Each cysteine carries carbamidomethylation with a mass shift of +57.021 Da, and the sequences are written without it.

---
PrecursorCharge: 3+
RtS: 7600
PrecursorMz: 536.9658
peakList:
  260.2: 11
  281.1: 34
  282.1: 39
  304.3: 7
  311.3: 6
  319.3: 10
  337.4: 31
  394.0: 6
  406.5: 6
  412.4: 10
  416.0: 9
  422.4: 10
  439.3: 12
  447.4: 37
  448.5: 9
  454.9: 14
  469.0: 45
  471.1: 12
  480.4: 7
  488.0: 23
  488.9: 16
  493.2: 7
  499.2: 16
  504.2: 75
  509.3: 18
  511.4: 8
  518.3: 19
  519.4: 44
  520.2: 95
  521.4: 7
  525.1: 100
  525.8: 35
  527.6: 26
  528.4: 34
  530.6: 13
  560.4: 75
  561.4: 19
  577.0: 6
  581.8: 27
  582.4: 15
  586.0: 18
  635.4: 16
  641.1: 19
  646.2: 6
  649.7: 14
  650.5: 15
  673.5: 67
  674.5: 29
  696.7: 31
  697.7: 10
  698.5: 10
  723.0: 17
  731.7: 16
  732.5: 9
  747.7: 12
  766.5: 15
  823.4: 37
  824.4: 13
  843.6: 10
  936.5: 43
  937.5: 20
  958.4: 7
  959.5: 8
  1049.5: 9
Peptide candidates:
1) FYQPVMGIILQTAK, probability 99%
Elemental formula: C76H121N17O19S
Mass error: +0.6 ppm
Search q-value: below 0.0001
Peak labels: b2+ 311.3; y3+ 319.3; y6++ 337.4; y7++ 394.0; b7++ 412.4; y8++ 422.4; b3+ 439.3; y4+ 447.4; y4+ isotope 448.5; b8++ 469.0; y9++ 488.0; b4-H2O+ 518.3; b9++ 525.1; y5+ 560.4; y5+ isotope 561.4; y11-H2O++ 577.0; b10++ 581.8; y11++ 586.0; b5+ 635.4; b11++ 646.2; y6+ 673.5; y6+ isotope 674.5; b12++ 696.7; b6+ 766.5; b7+ 823.4; b7+ isotope 824.4; y8+ 843.6; b8+ 936.5; b8+ isotope 937.5; b9+ 1049.5

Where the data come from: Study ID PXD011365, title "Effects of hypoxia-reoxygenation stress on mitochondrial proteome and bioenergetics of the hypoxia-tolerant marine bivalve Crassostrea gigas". In terms of species, the sample is from Magallana gigas. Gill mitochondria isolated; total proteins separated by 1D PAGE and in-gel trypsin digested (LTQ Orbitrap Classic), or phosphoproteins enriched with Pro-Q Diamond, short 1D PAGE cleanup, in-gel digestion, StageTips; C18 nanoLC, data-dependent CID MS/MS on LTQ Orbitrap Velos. Recorded for this sample: material: gill mitochondria; extract: phosphoprotein-enriched mitochondrial proteins. Protein digestion was performed with trypsin. Frag. method: CID. Fragment tolerance: 0.5 m/z.